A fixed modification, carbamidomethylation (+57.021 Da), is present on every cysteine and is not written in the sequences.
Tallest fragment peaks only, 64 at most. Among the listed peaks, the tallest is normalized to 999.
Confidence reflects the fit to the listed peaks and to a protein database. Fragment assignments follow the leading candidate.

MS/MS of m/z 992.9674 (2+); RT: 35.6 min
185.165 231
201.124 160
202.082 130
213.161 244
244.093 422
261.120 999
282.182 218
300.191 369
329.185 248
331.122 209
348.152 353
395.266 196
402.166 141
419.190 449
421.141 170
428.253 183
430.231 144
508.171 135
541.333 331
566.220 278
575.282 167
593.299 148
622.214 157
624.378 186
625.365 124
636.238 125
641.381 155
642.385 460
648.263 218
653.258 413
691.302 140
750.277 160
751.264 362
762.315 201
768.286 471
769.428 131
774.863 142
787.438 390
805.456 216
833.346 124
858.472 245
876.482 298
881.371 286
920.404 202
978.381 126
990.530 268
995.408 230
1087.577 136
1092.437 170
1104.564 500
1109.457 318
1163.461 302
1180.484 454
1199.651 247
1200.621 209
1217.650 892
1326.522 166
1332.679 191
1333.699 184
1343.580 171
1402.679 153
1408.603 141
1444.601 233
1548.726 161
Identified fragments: y2 at 261.120, y3 at 348.152, y4 at 419.190, y5 at 566.220, y6 at 653.258, y7 at 768.286, y8 at 881.371, y9 at 995.408, y10 at 1109.457, y11 at 1180.484, y12 at 1343.580, y13 at 1444.601, b2 at 213.161, b3 at 300.191, b5 at 541.333, b6 at 642.385, b7 at 805.456, b8 at 876.482, b9 at 990.530, b10 at 1104.564, b11 at 1217.650, b12 at 1332.679, y2-NH3 at 244.093, y3-NH3 at 331.122, y4-NH3 at 402.166, y6-NH3 at 636.238, y7-H2O at 750.277, y7-NH3 at 751.264, y9-NH3 at 978.381, y10-NH3 at 1092.437, y11-NH3 at 1163.461, y12-NH3 at 1326.522, b3-H2O at 282.182, b4-H2O at 395.266, b6-H2O at 624.378, b6-NH3 at 625.365, b7-H2O at 787.438, b8-H2O at 858.472, b11-H2O at 1199.651, b11-NH3 at 1200.621, b13-NH3 at 1402.679, b14-H2O at 1548.726, a2 at 185.165, internal IS at 201.124, internal SN at 202.082, internal SLQ at 329.185, internal DSM(ox)A at 421.141, internal SLQT at 430.231
Peptide matches:
- VISLQTYANNIDSM(ox)ASNQ (prob. 99%)
Molecular formula: C82H133N23O32S; Mass error: -0.3 ppm; Observed mass: 1983.920 Da; Peptide ends: one end was not made by the enzyme; Residues whose order the peaks leave open: V1-I2, L4-Q5, N17-Q18

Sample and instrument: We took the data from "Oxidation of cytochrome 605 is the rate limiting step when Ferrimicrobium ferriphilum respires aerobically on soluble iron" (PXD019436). The sample material stems from Ferrimicrobium acidiphilum DSM 19497. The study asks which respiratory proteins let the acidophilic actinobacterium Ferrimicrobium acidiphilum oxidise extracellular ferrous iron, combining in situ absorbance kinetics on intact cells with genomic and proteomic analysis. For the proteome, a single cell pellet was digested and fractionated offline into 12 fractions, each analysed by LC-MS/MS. Conditions of this sample: strain: DSM 19497; material: cells. The sample was digested using trypsin. Instrument: Orbitrap Fusion; fragmentation: HCD.